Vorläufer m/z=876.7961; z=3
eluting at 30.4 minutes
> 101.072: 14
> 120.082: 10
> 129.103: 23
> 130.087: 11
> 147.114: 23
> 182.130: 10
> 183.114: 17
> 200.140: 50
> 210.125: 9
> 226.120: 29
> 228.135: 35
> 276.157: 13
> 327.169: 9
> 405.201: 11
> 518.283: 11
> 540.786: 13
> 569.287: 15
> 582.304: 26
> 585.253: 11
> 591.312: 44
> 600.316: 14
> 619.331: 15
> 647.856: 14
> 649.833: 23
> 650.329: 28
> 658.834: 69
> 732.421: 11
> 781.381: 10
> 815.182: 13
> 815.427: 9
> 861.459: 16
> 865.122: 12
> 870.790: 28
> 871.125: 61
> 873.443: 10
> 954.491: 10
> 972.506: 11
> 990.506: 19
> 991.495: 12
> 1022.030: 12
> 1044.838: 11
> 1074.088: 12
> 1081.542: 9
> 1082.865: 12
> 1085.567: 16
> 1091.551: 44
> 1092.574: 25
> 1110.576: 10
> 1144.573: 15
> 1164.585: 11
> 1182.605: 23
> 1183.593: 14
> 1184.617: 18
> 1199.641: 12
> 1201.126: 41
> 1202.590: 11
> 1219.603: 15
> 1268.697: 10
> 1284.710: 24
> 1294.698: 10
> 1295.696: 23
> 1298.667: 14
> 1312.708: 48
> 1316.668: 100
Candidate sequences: {"QVLNMLRDQTLPQTEELTLEEK": 0.99}
Modified residues: none | Molecular formula: C112H190N30O40S | Mass error: +7.2 ppm | Cleavages seen: 15 of 21 | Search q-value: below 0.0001
Labelled peaks: 101.072 -> a1, 129.103 -> y1-H2O, 130.087 -> y1-NH3, 147.114 -> y1, 200.140 -> a2, 210.125 -> b2-H2O, 226.120 -> internal PQ, 228.135 -> b2, 276.157 -> y2, 327.169 -> internal PQT, 405.201 -> y3, 518.283 -> y4, 540.786 -> b9-H2O^2+, 585.253 -> internal PQTEE, 591.312 -> b10-H2O^2+, 600.316 -> b10^2+, 619.331 -> y5, 647.856 -> b11-H2O^2+, 649.833 -> y11-H2O^2+, 650.329 -> y11-NH3^2+, 658.834 -> y11^2+, 732.421 -> y6, 861.459 -> y7, 870.790 -> p-H2O^3+, 871.125 -> p-NH3^3+, 972.506 -> y8-H2O, 990.506 -> y8, 1022.030 -> y17^2+, 1081.542 -> b9-NH3, 1091.551 -> y9, 1144.573 -> y19^2+, 1182.605 -> b10-NH3, 1199.641 -> b10, 1201.126 -> y20^2+, 1202.590 -> y10-NH3, 1219.603 -> y10, 1284.710 -> a11, 1294.698 -> b11-H2O, 1295.696 -> b11-NH3, 1298.667 -> y11-H2O, 1312.708 -> b11, 1316.668 -> y11

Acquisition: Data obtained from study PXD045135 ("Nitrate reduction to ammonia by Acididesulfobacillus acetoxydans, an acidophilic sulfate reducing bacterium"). Taxon: Acididesulfobacillus acetoxydans. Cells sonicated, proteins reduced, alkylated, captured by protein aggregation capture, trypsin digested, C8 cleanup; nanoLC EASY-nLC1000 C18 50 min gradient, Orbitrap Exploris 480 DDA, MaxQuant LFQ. Experimental condition: strain: DSM 29876; material: cells; medium: anoxic basal medium with glycerol and yeast extract; time: mid-exponential phase; treatment: nitrate as electron acceptor (20 mM nitrate). The digest was prepared with trypsin. Peptides were fragmented with HCD and the spectra were recorded on Orbitrap Exploris 480.